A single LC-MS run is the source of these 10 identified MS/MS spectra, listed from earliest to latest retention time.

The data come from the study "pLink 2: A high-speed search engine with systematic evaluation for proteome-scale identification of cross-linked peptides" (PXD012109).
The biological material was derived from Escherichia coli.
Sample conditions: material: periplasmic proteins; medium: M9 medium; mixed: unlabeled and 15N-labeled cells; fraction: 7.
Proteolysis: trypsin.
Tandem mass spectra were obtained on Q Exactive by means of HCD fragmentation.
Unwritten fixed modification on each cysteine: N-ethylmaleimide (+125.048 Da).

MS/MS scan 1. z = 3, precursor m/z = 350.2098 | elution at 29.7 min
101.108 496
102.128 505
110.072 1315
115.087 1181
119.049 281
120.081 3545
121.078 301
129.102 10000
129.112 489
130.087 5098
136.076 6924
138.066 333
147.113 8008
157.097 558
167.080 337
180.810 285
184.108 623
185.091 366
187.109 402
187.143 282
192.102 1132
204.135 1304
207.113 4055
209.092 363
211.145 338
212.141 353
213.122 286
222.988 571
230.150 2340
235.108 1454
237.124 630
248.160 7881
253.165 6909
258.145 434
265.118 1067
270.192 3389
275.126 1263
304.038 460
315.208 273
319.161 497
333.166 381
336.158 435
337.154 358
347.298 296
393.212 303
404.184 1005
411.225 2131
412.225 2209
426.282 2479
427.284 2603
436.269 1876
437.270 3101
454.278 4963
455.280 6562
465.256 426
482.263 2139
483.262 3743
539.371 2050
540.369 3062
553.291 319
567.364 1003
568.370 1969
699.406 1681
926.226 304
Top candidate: LRPSIAYTK (high, 99%)
Share of listed intensity explained: 62% | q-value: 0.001 | Source protein: Outer membrane porin F (ompF, P02931) | Taxon: Escherichia coli | Precursor neutral mass: 1047.608 Da | Residues the ladder does not order: L1-R2, P3-S4
Matched peaks: 101.108 (imm(K)), 129.102 (y1-H2O), 129.112 (imm(R)), 130.087 (y1-NH3), 136.076 (imm(Y)), 147.113 (y1), 157.097 (int PS-CO), 167.080 (int PS-H2O), 185.091 (int PS), 207.113 (int AY-CO), 230.150 (y2-H2O), 235.108 (int AY), 237.124 (int YT-CO), 248.160 (y2), 253.165 (b2-NH3), 265.118 (int YT), 270.192 (b2), 336.158 (int AYT), 393.212 (y3-H2O), 411.225 (y3), 426.282 (a4), 436.269 (b4-H2O), 454.278 (b4), 482.263 (y4), 567.364 (b5)

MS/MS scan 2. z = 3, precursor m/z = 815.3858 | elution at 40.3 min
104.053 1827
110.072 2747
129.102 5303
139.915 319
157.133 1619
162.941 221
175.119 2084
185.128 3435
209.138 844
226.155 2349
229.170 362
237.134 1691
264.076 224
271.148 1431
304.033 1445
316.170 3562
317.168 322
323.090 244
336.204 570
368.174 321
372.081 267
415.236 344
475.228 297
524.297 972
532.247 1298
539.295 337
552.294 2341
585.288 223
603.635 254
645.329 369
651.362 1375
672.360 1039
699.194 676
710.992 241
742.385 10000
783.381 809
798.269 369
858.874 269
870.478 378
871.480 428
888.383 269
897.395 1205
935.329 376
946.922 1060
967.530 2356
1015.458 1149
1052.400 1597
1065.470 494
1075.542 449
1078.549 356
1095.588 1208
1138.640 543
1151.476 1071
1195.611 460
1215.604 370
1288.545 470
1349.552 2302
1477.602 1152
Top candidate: ALMVHVGGDNMSDQPKPLGGGGER + a sodium ion in place of a proton (+21.982 Da) (site open) (fairly high, 90%)
Source protein: Superoxide dismutase [Cu-Zn] (sodC, P0AGD2) | Taxon: Escherichia coli | Precursor neutral mass: 2443.136 Da
Matched peaks: 104.053 (imm(M)), 110.072 (imm(H)), 157.133 (a2), 175.119 (y1), 185.128 (b2), 209.138 (int VH-CO), 226.155 (int PK), 237.134 (int VH), 316.170 (b3), 336.204 (int VHV), 368.174 (int MVH), 415.236 (b4), 475.228 (y5), 524.297 (a5), 532.247 (y6), 539.295 (y11-H2O^2+), 552.294 (b5), 645.329 (y7), 651.362 (b6), 742.385 (y8), 870.478 (y9), 888.383 (y18-H2O^2+), 897.395 (y18^2+), 946.922 (y19^2+), 967.530 (y10), 1015.458 (y20^2+), 1078.549 (y11-NH3), 1095.588 (y11), 1349.552 (b13), 1477.602 (b14)

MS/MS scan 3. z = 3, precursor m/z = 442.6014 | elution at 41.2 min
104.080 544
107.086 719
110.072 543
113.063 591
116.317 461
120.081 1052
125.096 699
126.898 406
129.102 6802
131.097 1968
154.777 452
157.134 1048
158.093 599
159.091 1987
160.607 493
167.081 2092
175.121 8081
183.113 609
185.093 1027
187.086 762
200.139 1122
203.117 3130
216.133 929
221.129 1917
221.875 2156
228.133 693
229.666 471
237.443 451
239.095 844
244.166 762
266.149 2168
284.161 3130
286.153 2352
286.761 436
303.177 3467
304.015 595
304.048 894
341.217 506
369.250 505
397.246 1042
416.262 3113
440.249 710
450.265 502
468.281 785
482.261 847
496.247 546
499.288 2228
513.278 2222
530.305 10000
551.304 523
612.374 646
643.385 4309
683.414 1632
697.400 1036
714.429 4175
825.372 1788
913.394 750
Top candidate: SKPSVLALNIQR (fairly high, 95%)
Share of listed intensity explained: 62% | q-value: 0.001 | Source protein: Periplasmic serine endoprotease DegP (degP, P0C0V1) | Taxon: Escherichia coli | Precursor neutral mass: 1324.782 Da | Residues the ladder does not order: S1-K2, P3-V5
Matched peaks: 158.093 (y1-NH3), 167.081 (int PS-H2O), 175.121 (y1), 185.093 (int PS), 200.139 (int LN-CO), 216.133 (b2), 228.133 (int LN), 266.149 (int PSV-H2O), 284.161 (int PSV), 286.153 (y2-NH3), 303.177 (y2), 341.217 (int LNI), 397.246 (int PSVL), 416.262 (y3), 468.281 (int PSVLA), 482.261 (b5-NH3), 499.288 (b5), 513.278 (y4-NH3), 530.305 (y4), 612.374 (b6), 643.385 (y5), 683.414 (b7), 697.400 (y6-NH3), 714.429 (y6)

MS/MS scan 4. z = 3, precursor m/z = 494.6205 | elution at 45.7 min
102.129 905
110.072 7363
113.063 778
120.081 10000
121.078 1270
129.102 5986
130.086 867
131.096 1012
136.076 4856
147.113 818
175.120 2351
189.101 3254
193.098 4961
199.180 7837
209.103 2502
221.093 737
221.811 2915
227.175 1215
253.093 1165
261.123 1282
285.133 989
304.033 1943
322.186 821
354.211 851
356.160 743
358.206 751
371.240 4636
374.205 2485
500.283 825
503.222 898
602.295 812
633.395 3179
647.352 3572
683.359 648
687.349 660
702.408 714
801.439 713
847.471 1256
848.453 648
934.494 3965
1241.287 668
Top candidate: LIIAHSTVFEPVR (high, 99%)
Share of listed intensity explained: 50% | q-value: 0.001 | Source protein: Dipeptide-binding protein (dppA, P23847) | Taxon: Escherichia coli | Precursor neutral mass: 1480.840 Da | Residues the ladder does not order: I3-H5, T7-V8, P11-V12
Matched peaks: 110.072 (imm(H)), 120.081 (imm(F)), 175.120 (y1), 199.180 (a2), 209.103 (int AH), 227.175 (b2), 322.186 (int IAH), 354.211 (y3-NH3), 371.240 (y3), 500.283 (y4), 647.352 (y5), 847.471 (y7), 934.494 (y8)

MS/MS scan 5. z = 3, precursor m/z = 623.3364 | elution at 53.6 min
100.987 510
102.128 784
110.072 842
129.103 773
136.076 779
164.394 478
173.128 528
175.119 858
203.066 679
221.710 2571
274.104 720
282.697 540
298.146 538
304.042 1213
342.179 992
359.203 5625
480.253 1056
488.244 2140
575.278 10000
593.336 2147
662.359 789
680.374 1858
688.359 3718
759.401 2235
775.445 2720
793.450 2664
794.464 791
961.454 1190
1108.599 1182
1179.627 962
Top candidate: AGLTHISILSDALSEPSR via the M+1 peak (high, 99%)
Share of listed intensity explained: 82% | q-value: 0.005 | Source protein: Thiosulfate sulfurtransferase YnjE (ynjE, P78067) | Taxon: Escherichia coli | Precursor neutral mass: 1866.987 Da (M+1 peak) | Residues the ladder does not order: A1-H5, S10-D11, P16-S17
Matched peaks: 110.072 (imm(H)), 175.119 (y1), 203.066 (int SD), 274.104 (int SDA), 342.179 (y3-NH3), 359.203 (y3), 480.253 (b5), 488.244 (y4), 575.278 (y5), 593.336 (b6), 662.359 (b7-H2O), 680.374 (b7), 688.359 (y6), 759.401 (y7), 775.445 (b8-H2O), 793.450 (b8), 961.454 (y9), 1108.599 (b11), 1179.627 (b12)

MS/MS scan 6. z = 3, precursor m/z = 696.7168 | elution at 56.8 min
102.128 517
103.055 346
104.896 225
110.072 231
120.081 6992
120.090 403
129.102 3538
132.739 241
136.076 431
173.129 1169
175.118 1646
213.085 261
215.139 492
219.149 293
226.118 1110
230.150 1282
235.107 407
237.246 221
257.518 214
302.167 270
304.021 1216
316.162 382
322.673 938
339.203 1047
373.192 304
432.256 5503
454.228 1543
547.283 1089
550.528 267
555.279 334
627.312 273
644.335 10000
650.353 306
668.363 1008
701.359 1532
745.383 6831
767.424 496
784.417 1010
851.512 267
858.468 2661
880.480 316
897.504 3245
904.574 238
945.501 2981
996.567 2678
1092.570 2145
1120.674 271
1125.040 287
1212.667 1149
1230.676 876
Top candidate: TKPQIDTLVFSITPDASVR (high, 99%)
Share of listed intensity explained: 81% | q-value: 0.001 | Source protein: Dipeptide-binding protein (dppA, P23847) | Taxon: Escherichia coli | Precursor neutral mass: 2087.129 Da | Residues the ladder does not order: T1-K2, P3-T7, A16-V18
Matched peaks: 120.081 (imm(F)), 175.118 (y1), 213.085 (int PD), 215.139 (int TL), 226.118 (int PQ), 230.150 (b2), 235.107 (int FS), 322.673 (y6^2+), 339.203 (int PQI), 373.192 (y7^2+), 432.256 (y4), 454.228 (int PQID), 547.283 (y5), 555.279 (int PQIDT), 627.312 (y6-NH3), 644.335 (y6), 668.363 (int PQIDTL), 745.383 (y7), 784.417 (b7), 858.468 (y8), 880.480 (b8-NH3), 897.504 (b8), 945.501 (y9), 996.567 (b9), 1092.570 (y10), 1212.667 (b11-H2O), 1230.676 (b11)

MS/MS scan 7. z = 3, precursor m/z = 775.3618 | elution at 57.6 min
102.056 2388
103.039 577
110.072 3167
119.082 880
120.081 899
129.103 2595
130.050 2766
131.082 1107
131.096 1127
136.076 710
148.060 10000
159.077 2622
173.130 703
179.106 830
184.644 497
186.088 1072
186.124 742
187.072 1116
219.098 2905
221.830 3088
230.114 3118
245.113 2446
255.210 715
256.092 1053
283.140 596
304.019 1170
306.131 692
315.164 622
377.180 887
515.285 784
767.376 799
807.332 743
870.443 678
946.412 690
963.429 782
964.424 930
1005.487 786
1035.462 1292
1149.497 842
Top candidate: TQFM(+15.99)GPEGVANVSLSNIAGESAE (fairly high, 90%)
Share of listed intensity explained: 46% | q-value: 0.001 | Precursor neutral mass: 2323.064 Da | Residues the ladder does not order: T1-Q2, M4-E7, G8-V9, A10-E20
Matched peaks: 102.056 (imm(E)), 120.081 (imm(F)), 130.050 (y1-H2O), 148.060 (y1), 219.098 (y2), 230.114 (b2), 306.131 (y3), 315.164 (int LSN), 377.180 (b3), 807.332 (b7), 946.412 (b9-NH3), 963.429 (b9), 964.424 (b9 isotope)

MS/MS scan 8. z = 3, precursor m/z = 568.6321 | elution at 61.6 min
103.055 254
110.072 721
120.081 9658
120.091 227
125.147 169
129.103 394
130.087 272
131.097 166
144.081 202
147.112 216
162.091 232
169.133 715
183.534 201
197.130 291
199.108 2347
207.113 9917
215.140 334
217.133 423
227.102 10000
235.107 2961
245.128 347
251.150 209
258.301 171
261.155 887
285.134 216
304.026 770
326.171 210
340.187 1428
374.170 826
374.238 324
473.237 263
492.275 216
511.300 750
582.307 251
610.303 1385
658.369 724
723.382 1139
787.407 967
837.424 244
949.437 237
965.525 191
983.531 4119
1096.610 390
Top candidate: SFFPEIPVEFHINK (high, 99%)
Share of listed intensity explained: 89% | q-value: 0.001 | Source protein: 5-hydroxyisourate hydrolase (hiuH, Q8XB75) | Taxon: Escherichia coli | Precursor neutral mass: 1702.874 Da | Residues the ladder does not order: S1-F2, F3-E5, P7-V8
Matched peaks: 110.072 (imm(H)), 120.081 (imm(F)), 129.103 (y1-H2O), 130.087 (y1-NH3), 147.112 (y1), 199.108 (int PE-CO), 207.113 (a2), 217.133 (int FP-CO), 227.102 (int PE), 235.107 (b2), 245.128 (int FP), 251.150 (int HI), 261.155 (y2), 285.134 (int FH), 326.171 (int PVE), 340.187 (int PEI), 374.170 (int FPE), 374.238 (y3), 473.237 (int PVEF), 511.300 (y4), 658.369 (y5), 723.382 (int PVEFHI), 787.407 (y6), 965.525 (y8-H2O), 983.531 (y8), 1096.610 (y9)

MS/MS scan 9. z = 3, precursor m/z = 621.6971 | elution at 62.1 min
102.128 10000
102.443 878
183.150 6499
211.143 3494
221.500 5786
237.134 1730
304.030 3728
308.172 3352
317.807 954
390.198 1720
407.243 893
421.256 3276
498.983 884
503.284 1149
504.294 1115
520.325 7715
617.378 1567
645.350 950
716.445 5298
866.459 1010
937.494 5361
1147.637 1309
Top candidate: VHAIVPVPIASYLLNEK (high, 99%)
Share of listed intensity explained: 63% | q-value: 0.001 | Source protein: Ribonuclease E (rne, P21513) | Taxon: Escherichia coli | Precursor neutral mass: 1862.069 Da | Residues the ladder does not order: V1-H2, P8-I9, S11-L13, N15-K17
Matched peaks: 183.150 (int PI-CO), 211.143 (int PI), 237.134 (b2), 308.172 (b3), 390.198 (y3), 421.256 (b4), 503.284 (y4), 520.325 (b5), 617.378 (b6), 716.445 (b7), 866.459 (y7), 937.494 (y8), 1147.637 (y10)

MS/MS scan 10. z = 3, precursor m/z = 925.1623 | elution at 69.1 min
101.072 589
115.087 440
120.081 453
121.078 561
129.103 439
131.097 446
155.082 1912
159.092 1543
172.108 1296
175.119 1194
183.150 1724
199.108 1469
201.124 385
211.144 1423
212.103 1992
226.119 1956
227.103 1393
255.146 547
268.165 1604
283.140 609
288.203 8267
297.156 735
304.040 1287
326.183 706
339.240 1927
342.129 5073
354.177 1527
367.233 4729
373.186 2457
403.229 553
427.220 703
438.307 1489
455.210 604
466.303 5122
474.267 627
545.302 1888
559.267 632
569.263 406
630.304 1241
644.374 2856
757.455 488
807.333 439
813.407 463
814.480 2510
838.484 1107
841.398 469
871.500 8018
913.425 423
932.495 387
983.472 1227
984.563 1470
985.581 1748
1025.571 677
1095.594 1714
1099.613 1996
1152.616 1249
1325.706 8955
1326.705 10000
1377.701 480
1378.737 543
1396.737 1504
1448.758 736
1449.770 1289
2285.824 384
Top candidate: PIGVVPFQWAGPGAAPEDIGGIVAADLR (high, 99%)
Share of listed intensity explained: 85% | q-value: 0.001 | Source protein: Tol-Pal system protein TolB (tolB, P0A857) | Taxon: Escherichia coli | Precursor neutral mass: 2772.465 Da | Residues the ladder does not order: P1-I2, P6-Q8, W9-A10, P12-A14, P16-E17, D18-I19
Matched peaks: 101.072 (imm(Q)), 120.081 (imm(F)), 155.082 (int GP), 159.092 (imm(W)), 175.119 (y1), 183.150 (a2), 199.108 (int PE-CO), 211.144 (b2), 212.103 (int GPG), 226.119 (int AGP), 227.103 (int PE), 268.165 (b3), 283.140 (int AGPG), 288.203 (y2), 297.156 (int PGAA), 339.240 (a4), 342.129 (int PED), 367.233 (b4), 373.186 (int PFQ), 403.229 (y3), 438.307 (a5), 455.210 (int PEDI), 466.303 (b5), 474.267 (y4), 545.302 (y5), 559.267 (int PFQW), 630.304 (int PFQWA), 644.374 (y6), 757.455 (y7), 814.480 (y8), 838.484 (b8), 871.500 (y9), 1095.594 (b10), 1099.613 (y11), 1152.616 (b11), 1325.706 (y13), 1326.705 (y13 isotope), 1378.737 (y14-H2O), 1396.737 (y14), 1448.758 (b15), 1449.770 (y15-H2O)